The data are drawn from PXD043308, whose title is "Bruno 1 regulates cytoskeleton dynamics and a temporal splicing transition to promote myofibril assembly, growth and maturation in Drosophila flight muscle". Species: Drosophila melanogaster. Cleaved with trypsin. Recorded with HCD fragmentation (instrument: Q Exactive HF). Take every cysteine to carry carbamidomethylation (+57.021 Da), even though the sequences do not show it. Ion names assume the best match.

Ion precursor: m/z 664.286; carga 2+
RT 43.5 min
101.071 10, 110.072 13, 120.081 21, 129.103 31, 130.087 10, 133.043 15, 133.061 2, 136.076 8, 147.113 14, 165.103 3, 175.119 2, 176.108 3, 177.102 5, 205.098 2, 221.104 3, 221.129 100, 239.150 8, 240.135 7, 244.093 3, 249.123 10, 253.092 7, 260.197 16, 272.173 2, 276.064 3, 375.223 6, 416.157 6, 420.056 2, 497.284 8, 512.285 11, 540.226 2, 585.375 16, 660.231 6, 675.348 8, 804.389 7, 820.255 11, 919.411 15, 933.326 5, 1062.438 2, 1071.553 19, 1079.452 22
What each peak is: 110.07 imm. H; 120.08 imm. F; 129.10 y1-H2O; 130.09 y1-NH3; 133.04 imm. C(cam); 136.08 imm. Y; 147.11 y1; 221.13 a2; 249.12 b2; 253.09 internal-HD; 260.20 y2; 276.06 internal-CD; 375.22 y3; 416.16 internal-YHD; 512.29 y4; 540.23 y8++; 675.35 y5; 804.39 y6; 919.41 y7; 1079.45 y8
Sequence: TFCDEYHDLK
Estimated confidence: near certain
PTMs: only the fixed ones; Molecular formula: C58H82N14O20S; Calculated mass: 1326.5551 Da; Protein: Protein Obscurin (Obsc, A8DYP0); Location: 4173-4182; Organism: Drosophila melanogaster; Precursor neutral mass: 1326.557 Da; Order not fixed by the main ion series: T1-F2